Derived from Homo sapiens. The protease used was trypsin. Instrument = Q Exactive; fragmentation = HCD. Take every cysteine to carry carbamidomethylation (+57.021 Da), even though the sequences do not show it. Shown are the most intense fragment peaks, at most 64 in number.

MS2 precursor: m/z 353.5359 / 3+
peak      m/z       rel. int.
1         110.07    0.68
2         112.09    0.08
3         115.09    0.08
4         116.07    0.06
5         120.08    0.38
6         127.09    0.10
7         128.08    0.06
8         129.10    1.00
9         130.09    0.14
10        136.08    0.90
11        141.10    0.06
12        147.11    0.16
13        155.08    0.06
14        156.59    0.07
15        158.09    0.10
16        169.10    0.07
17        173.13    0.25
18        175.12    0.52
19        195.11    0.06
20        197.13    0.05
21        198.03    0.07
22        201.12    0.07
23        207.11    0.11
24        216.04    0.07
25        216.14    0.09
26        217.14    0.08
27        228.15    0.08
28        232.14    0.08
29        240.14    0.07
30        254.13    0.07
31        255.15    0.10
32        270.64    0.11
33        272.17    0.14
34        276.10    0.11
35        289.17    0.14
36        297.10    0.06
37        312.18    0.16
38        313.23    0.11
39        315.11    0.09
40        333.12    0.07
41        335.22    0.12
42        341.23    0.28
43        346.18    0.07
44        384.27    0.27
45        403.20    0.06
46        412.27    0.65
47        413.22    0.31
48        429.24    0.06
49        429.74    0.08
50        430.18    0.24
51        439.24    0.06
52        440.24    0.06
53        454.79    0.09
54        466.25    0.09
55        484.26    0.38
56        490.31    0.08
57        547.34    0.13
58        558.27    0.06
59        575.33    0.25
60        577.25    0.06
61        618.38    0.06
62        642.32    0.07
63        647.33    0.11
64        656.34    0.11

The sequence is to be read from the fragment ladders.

The precursor m/z of 353.5359 at charge 3+ translates to a neutral mass of 1057.586 Da.

Stepping through the y ions from the C-terminus, beginning from water plus a proton (19.018):
y1 175.12: +156.10 = R
y2 312.18: +137.06 = H
y3 413.22: +101.04 = T
y4 484.26: +71.04 = A
y5 647.33: +163.07 = Y
Delta mass, final y ion to intact peptide (MH+): 411.26 = a stretch of undetermined residues

b fragments, read from the N-terminus, starting with one proton (1.007):
b2 228.15: +227.14 = a gap, perhaps A + R, or L/I + N, or Q + V
b3 341.23: +113.08 = L/I
b4 412.27: +71.04 = A
b5 575.33: +163.06 = Y

Together the steps give [227.14]LAYATHR, with each open stretch written as its mass. L = Leu or Ile.

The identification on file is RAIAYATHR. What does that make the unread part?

RA accounts for the 227.14 gap (calc. 227.138).
Peptide mass: 1057.578 Da (calculated).

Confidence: 99%
Marked peaks: 175.12 y1; 312.18 y2; 156.59 y2^2; 413.22 y3; 207.11 y3^2; 484.26 y4; 647.33 y5; 228.15 b2; 341.23 b3; 412.27 b4; 575.33 b5; 158.09 y1-NH3; 466.25 y4-H2O; 313.23 a3; 384.27 a4; 547.34 a5; 110.07 imm. H; 112.09 imm. R-NH3; 136.08 imm. Y